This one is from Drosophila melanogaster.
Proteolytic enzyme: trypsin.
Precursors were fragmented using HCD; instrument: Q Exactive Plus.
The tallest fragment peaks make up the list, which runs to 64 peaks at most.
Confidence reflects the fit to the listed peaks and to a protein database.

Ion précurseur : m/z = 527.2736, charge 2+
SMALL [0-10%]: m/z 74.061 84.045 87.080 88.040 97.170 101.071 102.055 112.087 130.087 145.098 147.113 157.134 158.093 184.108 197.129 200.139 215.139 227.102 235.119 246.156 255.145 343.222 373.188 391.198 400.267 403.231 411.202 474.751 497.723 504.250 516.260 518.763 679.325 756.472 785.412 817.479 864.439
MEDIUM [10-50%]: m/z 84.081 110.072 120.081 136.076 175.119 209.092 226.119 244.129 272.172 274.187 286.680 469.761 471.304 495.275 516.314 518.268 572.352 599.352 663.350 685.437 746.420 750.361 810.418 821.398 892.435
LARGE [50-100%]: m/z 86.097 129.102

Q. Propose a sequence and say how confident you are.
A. DKFM[Oxidation]IEVR [very high]

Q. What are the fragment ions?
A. 86.097 is immonium L/I, 810.418 is y6, 226.119 is b2-H2O, 746.420 is y6-CH4SO, 84.081 is immonium K-NH3, 274.187 is y2, 175.119 is y1, 495.275 is p-CH4SO^2+, 469.761 is y7^2+, 120.081 is immonium F, 244.129 is b2, 663.350 is y5, 599.352 is y5-CH4SO, 516.314 is y4, 518.268 is p-H2O^2+, 391.198 is b3, 403.231 is y3, 84.045 is immonium E-H2O, 518.763 is p-NH3^2+, 102.055 is immonium E, 227.102 is b2-NH3, 112.087 is immonium R-NH3, 88.040 is a1, 158.093 is y1-NH3, 373.188 is b3-H2O

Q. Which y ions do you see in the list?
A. y1, y2, y3, y4, y5, y6 and y7.